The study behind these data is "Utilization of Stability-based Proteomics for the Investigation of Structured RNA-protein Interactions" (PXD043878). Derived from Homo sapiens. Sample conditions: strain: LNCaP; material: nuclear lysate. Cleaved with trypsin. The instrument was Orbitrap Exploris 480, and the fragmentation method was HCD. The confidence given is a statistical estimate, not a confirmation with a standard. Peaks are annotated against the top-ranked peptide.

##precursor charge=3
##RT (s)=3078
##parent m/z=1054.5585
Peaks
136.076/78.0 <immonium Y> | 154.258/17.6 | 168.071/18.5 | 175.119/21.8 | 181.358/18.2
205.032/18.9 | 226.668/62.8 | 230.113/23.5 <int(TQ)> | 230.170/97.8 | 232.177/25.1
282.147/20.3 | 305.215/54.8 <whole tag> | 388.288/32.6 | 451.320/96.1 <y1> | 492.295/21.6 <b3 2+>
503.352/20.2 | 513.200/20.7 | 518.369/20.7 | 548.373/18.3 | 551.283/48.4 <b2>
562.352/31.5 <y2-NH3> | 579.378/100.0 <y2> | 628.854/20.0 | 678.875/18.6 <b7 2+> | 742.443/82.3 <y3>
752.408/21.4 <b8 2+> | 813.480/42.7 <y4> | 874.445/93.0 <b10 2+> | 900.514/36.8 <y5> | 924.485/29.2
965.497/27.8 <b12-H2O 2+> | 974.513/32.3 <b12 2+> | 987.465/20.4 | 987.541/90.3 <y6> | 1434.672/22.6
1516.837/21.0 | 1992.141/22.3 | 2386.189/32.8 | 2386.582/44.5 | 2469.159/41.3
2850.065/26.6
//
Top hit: (tmtpro)-MDK(tmtpro)NASTFEDVTQVSSAYQK(tmtpro) (secure, 99%)
Modifications: a TMTpro tag on the N-terminus, a TMTpro tag on K3 and a TMTpro tag on K20; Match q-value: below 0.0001